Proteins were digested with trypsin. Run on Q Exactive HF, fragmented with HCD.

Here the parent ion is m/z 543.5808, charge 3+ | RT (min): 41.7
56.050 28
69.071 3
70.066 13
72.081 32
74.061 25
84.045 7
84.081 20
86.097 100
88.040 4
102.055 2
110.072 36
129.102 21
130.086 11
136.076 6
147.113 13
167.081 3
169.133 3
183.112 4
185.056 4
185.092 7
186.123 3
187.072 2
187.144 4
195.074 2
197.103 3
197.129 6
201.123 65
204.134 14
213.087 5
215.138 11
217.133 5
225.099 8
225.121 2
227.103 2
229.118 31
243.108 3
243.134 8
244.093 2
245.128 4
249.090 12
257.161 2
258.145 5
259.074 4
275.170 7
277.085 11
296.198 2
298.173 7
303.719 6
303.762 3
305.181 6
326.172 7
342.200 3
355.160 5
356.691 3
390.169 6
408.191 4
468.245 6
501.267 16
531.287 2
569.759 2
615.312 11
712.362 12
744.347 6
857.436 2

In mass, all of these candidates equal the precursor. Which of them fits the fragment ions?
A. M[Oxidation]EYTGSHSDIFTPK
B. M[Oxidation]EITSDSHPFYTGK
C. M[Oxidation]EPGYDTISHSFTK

Option B. The number of matched b and y ions is 3 for A, 11 for B and 3 for C.

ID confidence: 99%
Matched peaks: imm(L/I) (86.097); imm(H) (110.072); y1(2+) (74.061); y1-H2O (129.102); imm(K-NH3) (84.081); y2 (204.134); imm(P) (70.066); y1 (147.113); a2 (249.090); y6 (712.362); y5 (615.312); y1-NH3 (130.086); b2 (277.085); internal-IT (215.138); internal-SH (225.099); internal-EI (243.134); b3-CH4SO (326.172); imm(E-H2O) (84.045); y3 (305.181); y4 (468.245); b3 (390.169); imm(Y) (136.076); internal-IT-H2O (197.129); internal-PF-CO (217.133); b2-CH4SO (213.087); internal-IT-CO (187.144); internal-PFY (408.191); internal-PF (245.128); b2-H2O (259.074); imm(D) (88.040); y2-H2O (186.123); internal-SH-CO (197.103); y6(2+) (356.691); y10(2+) (569.759); internal-EI-H2O (225.121); imm(E) (102.055)
Looks chimeric with: DLIENPEQK, charge 2, m/z 543.28; its peaks: b2 (229.118); y2 (275.170); b3 (342.200); y4 (501.267); y6 (744.347); y7 (857.436)